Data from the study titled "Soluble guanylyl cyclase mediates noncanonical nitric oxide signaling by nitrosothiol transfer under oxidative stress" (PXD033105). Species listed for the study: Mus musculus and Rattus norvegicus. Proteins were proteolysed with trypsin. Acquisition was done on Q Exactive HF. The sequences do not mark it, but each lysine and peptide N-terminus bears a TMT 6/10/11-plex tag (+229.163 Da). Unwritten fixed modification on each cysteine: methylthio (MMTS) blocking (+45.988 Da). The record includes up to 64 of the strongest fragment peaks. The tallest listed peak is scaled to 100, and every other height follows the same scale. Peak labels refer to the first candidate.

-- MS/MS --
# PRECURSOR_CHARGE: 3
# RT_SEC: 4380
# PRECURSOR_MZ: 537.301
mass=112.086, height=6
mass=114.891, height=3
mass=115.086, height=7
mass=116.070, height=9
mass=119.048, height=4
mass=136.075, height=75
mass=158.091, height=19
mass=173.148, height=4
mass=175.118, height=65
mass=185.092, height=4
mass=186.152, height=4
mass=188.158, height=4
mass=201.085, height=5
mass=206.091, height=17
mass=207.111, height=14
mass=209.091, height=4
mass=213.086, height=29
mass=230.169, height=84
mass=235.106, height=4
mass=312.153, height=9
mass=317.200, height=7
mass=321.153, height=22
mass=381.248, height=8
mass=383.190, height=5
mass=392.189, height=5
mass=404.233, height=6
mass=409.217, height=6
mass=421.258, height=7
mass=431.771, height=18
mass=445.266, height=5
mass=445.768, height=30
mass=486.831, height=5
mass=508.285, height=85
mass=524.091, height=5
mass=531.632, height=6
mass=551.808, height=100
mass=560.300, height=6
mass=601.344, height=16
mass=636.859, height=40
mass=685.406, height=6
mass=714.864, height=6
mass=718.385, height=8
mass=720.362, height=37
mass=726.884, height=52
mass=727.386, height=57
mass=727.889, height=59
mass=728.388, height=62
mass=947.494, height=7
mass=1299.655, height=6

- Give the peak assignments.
  y1 +R = 175.118; y3 +AY = 409.217; y4 +V = 508.285; y6 +PD = 720.362; b1 +S = 317.200; b2 +S = 404.233; b3++ +K = 381.248; b4++ +E = 445.768; b6++ +PD = 551.808; b7++ +V = 601.344; b8++ +A = 636.859; b9++ +Y = 718.385; y1-NH3 = 158.091; y2-NH3 = 321.153; y3-NH3 = 392.189; int PD-CO = 185.092; int AY-CO = 207.111; int PD = 213.086; int AY = 235.106; int PDV = 312.153; int PDVA = 383.190; immonium R-NH3 = 112.086; immonium Y = 136.075; intact tag = 230.169

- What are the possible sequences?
  SSKEPDVAYR
Confidence: 0.99

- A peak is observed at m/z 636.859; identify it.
  You are looking at b8++ at m/z 636.859, which corresponds to the first 8 residues (SSKEPDVA), charge 2+.

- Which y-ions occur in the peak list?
  y1, y3, y4 and y6.